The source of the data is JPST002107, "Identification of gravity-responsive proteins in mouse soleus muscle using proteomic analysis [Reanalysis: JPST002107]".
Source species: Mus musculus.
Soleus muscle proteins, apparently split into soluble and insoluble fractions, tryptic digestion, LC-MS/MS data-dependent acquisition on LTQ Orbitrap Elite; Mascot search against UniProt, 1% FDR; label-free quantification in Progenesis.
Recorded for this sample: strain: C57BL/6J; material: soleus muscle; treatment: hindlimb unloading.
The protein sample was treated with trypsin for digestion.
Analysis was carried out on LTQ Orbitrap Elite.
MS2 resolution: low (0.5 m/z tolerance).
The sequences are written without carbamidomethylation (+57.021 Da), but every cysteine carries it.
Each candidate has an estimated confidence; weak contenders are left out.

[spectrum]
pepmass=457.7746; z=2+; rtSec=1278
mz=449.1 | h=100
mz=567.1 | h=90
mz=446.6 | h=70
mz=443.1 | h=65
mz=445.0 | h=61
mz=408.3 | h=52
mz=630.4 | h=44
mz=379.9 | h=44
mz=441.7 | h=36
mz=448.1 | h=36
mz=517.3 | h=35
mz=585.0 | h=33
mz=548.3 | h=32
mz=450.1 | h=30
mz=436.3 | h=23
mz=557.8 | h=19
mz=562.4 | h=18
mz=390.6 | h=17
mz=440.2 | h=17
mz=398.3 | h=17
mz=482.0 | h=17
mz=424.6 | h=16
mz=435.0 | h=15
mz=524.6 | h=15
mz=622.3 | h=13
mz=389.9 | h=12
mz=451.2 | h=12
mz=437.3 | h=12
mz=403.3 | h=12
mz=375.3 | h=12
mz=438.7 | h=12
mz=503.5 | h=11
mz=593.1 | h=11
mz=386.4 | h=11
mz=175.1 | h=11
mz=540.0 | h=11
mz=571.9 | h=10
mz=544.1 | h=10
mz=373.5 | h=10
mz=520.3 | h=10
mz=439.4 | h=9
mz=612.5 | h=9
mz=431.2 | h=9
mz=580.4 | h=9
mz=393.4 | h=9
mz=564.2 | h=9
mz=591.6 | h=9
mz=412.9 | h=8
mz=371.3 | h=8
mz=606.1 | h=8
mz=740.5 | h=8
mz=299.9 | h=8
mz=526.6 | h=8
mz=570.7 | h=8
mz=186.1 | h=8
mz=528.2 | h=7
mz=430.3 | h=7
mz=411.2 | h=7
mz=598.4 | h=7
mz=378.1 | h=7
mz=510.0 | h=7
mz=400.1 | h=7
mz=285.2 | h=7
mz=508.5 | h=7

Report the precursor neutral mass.
The value is 913.535 Da, the product of (m/z − 1.00728) and 2.

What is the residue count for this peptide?
It has 8 residues.

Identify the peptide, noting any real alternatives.
VGKLNIDR - 99%

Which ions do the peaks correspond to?
175.1 -> y1; 285.2 -> b3; 379.9 -> y6(2+); 398.3 -> b4; 403.3 -> y3; 408.3 -> y7(2+); 449.1 -> p-H2O(2+); 517.3 -> y4; 630.4 -> y5; 740.5 -> b7

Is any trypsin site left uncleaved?
1 left uncut: after K3.

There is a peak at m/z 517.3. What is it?
That's y4 at m/z 517.3, in other words the last 4 residues (NIDR), charge 1+.

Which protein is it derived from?
Nebulin (Neb, A0A571BF58), residues 5493 to 5500.